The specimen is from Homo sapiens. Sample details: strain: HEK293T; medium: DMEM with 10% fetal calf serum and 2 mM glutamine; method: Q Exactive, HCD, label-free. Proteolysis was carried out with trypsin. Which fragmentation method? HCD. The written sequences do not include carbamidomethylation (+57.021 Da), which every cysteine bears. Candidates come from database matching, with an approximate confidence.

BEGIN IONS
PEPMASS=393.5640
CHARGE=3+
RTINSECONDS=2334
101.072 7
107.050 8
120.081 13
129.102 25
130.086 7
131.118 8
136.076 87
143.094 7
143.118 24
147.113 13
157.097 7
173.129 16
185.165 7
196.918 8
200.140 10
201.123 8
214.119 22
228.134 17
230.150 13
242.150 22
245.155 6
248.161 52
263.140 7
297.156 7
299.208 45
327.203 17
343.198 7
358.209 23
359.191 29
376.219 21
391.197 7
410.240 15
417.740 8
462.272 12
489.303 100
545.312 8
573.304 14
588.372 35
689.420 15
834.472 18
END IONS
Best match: VGGIYTVLQTK (confidence 80%); VGGIYTVIQTK (confidence 15%)
I/L variants: identical fragment masses.
Neutral mass: 1177.670 Da
Peak annotations, taking the likeliest candidate:
489.303 y4
136.076 Imm-Y
248.161 y2
299.208 a4
588.372 y5
359.191 y3-NH3
129.102 a2
358.209 y3-H2O
214.119 b3
242.150 internal LQ
376.219 y3
834.472 y7-H2O
327.203 b4
228.134 internal GGI
173.129 internal TV-CO
689.420 y6
573.304 b6-H2O
147.113 y1
230.150 y2-H2O
417.740 y7-H2O 2+
201.123 internal TV
130.086 y1-NH3
157.097 b2
101.072 Imm-Q
391.197 internal GGIY
343.198 internal LQT
245.155 y4 2+